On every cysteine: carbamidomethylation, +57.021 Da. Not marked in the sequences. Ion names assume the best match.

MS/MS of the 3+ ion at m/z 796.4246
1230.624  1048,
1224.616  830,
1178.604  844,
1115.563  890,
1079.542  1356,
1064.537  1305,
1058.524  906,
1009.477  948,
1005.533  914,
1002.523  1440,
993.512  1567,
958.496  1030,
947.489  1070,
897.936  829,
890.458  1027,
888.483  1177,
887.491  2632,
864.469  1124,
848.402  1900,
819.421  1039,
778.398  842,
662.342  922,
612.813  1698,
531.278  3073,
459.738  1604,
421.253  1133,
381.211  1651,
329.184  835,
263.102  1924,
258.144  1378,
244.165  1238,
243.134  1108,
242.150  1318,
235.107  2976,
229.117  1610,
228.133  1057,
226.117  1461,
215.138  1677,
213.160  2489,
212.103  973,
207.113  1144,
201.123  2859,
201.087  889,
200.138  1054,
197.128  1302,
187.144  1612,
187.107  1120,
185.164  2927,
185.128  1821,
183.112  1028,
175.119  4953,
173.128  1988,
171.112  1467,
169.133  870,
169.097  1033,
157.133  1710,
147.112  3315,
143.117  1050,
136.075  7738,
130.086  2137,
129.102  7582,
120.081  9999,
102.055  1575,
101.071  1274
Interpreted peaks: 147.112 -> y(1) +K; 381.211 -> y(3) +FS; 864.469 -> y(8); 993.512 -> y(9) +E; 1064.537 -> y(10) +A; 958.496 -> y(18)^2+; 229.117 -> b(2) +ID; 1224.616 -> b(11); 612.813 -> b(11)^2+; 662.342 -> b(12)^2+ +V; 848.402 -> b(16)^2+; 897.936 -> b(17)^2+ +V; 947.489 -> b(18)^2+ +V; 129.102 -> y(1)-18; 130.086 -> y(1)-17; 201.123 -> a(2); 102.055 -> E immonium; 120.081 -> F immonium
Call: IDDKGN(deam)RVPLDVAEGDVVIFSK
Match probability: 0.90
Elemental formula: C105H171N27O36 | Calculated mass: 2386.2380 Da | Observed mass: 2386.252 Da

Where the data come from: Peptides were generated by digestion with trypsin. The instrument was Q Exactive HF.